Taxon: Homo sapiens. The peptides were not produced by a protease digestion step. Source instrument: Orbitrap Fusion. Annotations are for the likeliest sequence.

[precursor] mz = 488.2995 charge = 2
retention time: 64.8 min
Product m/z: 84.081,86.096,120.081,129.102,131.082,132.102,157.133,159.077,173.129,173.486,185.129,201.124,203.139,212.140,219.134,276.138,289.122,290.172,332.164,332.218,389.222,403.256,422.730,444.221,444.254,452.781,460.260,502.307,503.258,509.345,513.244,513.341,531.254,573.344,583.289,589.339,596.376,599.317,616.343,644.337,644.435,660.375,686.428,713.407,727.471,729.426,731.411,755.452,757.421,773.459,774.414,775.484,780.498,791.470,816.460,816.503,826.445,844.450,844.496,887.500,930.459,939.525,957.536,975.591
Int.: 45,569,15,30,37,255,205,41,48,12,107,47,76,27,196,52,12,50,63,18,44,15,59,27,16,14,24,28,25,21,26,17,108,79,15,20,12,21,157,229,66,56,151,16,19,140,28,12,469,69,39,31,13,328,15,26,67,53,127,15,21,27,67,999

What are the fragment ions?
m/z 132.102: y1 +L
m/z 203.139: y2 +A
m/z 290.172: y3 +S
m/z 403.256: y4 +I
m/z 644.435: y6 +KI
m/z 791.470: y7 +M(+15.99)
m/z 452.781: y8^2+ +I
m/z 185.129: b2 +AI
m/z 332.164: b3 +M(+15.99)
m/z 460.260: b4 +K
m/z 573.344: b5 +I
m/z 686.428: b6 +I
m/z 773.459: b7 +S
m/z 844.496: b8 +A
m/z 727.471: y7-CH4SO
m/z 509.345: b5-CH4SO
m/z 755.452: b7-H2O
m/z 780.498: b8-CH4SO
m/z 157.133: a2
m/z 816.503: a8
m/z 975.591: parent
m/z 389.222: int. IM(+15.99)K
m/z 502.307: int. IM(+15.99)KI
m/z 84.081: Imm-K-NH3
m/z 86.096: Imm-L/I

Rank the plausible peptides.
AIM(+15.99)KIISAL (almost certain)

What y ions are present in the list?
y1, y2, y3, y4, y6, y7 and y8.

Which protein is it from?
NBAS subunit of NRZ tethering complex (NBAS, A2RRP1), residues 2040 to 2048.

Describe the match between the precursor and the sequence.
theoretical_mz=488.2990; error=+1.0 ppm.

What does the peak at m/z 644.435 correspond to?
The ion y6 accounts for m/z 644.435: the last 6 residues (KIISAL), charge 1+.